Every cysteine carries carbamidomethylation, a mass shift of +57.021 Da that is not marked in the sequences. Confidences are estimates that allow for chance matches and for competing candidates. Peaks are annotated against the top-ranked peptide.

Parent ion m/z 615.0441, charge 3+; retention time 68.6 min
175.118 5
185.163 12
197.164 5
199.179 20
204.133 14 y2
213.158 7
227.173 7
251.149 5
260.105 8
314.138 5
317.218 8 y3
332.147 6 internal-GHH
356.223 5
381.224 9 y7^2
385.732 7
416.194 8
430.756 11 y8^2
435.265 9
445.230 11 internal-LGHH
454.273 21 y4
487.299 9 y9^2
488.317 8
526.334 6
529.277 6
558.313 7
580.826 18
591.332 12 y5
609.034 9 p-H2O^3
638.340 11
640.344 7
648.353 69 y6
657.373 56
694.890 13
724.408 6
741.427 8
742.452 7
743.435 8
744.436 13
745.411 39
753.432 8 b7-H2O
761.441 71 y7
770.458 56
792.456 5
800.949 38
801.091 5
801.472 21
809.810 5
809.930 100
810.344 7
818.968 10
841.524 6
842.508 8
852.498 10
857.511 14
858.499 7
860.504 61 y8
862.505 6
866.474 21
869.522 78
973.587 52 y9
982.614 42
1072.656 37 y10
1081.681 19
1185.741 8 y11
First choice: RLLGSMIVIVLGHHLGK
Estimated probability: 0.99
Formula: C84H147N25O19S | Intensity explained: 35% | Bonds covered: 10 of 16 | Source protein: Beta-globin (Hbbt1, A8DUK7) | Location: 105-121 | Neutral mass: 1842.110 Da | Cleavage: one end was not made by the enzyme | Order not fixed by the main ion series: R1-M6, G16-K17

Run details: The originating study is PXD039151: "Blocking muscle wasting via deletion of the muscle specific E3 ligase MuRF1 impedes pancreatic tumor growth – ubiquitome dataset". The sample derives from Mus musculus. Enzyme: trypsin. Instrument = Orbitrap Fusion Lumos; fragmentation = HCD.